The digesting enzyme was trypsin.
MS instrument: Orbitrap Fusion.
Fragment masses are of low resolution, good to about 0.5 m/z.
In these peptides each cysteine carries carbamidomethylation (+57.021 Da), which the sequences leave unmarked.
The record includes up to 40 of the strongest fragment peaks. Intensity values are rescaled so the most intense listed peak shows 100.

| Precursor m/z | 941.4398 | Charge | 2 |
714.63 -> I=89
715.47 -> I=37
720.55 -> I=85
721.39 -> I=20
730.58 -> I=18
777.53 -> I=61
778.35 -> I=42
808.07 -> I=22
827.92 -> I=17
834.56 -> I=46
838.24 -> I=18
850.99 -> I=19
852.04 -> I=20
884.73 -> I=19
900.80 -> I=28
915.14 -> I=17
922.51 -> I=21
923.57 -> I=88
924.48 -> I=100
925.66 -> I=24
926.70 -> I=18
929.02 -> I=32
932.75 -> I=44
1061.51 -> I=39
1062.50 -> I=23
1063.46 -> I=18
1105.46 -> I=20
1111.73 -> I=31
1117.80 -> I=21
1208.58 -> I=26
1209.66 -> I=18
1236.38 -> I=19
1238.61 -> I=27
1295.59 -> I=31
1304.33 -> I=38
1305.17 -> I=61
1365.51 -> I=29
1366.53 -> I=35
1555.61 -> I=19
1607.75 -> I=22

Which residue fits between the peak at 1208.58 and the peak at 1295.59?
Gap of 87.01 observed, consistent with residue mass 87.03 for serine (S).

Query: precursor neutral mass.
That works out to 1880.865 Da: (m/z − 1.00728) × 2.

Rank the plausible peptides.
  DVLDGSSFHFMEQLEK [0.99]

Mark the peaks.
924.48 → y7
1061.51 → y8 +H
1208.58 → y9 +F
1295.59 → y10 +S
720.55 → y12²⁺ +GS
834.56 → y14²⁺ +LD
1105.46 → b10
1365.51 → b12 +ME
932.75 → p-H2O²⁺
925.66 → y7 iso1
1062.50 → y8 iso1
1209.66 → y9 iso1